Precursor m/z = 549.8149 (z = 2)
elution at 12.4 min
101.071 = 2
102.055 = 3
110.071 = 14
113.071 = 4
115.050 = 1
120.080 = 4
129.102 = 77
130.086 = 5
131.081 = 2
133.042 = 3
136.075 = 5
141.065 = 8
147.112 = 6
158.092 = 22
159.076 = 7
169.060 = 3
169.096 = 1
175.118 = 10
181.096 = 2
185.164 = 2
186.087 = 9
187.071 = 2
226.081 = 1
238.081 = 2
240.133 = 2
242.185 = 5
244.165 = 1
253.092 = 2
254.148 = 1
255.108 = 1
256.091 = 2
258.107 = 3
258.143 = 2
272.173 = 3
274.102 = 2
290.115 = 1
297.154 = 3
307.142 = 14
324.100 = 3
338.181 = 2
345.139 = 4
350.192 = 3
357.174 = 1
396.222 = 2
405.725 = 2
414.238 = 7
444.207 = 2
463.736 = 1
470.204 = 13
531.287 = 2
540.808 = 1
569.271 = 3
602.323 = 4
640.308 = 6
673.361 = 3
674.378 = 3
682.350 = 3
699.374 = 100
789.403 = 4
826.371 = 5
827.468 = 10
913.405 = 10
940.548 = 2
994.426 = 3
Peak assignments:
175.118: y1 +R
531.287: y4 +QVE
602.323: y5 +A
699.374: y6 +P
350.192: y6 2+
827.468: y7 +K
414.238: y7 2+
940.548: y8 +L
159.076: b2 +TG
158.092: y1-NH3
682.350: y6-NH3
405.725: y7-NH3 2+
141.065: b2-H2O
254.148: b3-H2O
131.081: a2
244.165: a3
540.808: precursor-H2O 2+
169.096: int. PA
242.185: int. LK
297.154: int. PAQ
357.174: int. QVE
396.222: int. PAQV
101.071: imm. Q
102.055: imm. E
Match: TGLKPAQVER
Confidence: almost certain, 99%
Other possibilities: none in contention
Modified residues: none; Chemical formula: C47H83N15O15; Theoretical neutral mass: 1097.6193 Da; Precursor mass error: -3.7 ppm; Intensity explained: 47%; Bonds covered: 6 of 9; Protein match: Aspartate aminotransferase, mitochondrial (LOC116288528, A0A6P8H6T5); Precursor neutral mass: 1097.615 Da; Specificity: one end was not made by the enzyme; Stretches of unproven order: T1-G2, Q7-E9

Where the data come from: The sample under study is from Actinia fragacea. Digestion was done with trypsin. The measurements used Q Exactive HF as the mass spectrometer and HCD for fragmentation.